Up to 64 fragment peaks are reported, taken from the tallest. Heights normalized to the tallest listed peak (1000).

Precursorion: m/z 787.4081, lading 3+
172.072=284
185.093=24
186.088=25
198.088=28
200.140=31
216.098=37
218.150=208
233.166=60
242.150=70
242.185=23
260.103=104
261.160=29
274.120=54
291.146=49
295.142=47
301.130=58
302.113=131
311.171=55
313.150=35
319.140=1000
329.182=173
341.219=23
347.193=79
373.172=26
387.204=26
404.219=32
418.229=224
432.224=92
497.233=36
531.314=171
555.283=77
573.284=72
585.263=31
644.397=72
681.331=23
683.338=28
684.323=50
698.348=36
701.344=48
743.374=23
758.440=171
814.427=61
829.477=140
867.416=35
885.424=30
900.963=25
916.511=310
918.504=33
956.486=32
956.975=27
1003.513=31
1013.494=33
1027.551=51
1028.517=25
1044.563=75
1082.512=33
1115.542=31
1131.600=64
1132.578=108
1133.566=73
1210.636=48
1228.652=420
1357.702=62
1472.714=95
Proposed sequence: unassigned
Precursor neutral mass: 2359.202 Da

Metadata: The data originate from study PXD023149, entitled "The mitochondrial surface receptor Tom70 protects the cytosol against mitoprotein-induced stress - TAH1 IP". Biological source: Saccharomyces cerevisiae. Sample details: material: cell lysate; extract: GFP-Trap immunoprecipitate. Digestion enzyme: trypsin. What were the spectra measured on? Q Exactive HF. These are deconvoluted peaks, so an ion of higher charge, the precursor included, can appear at its 1+ m/z.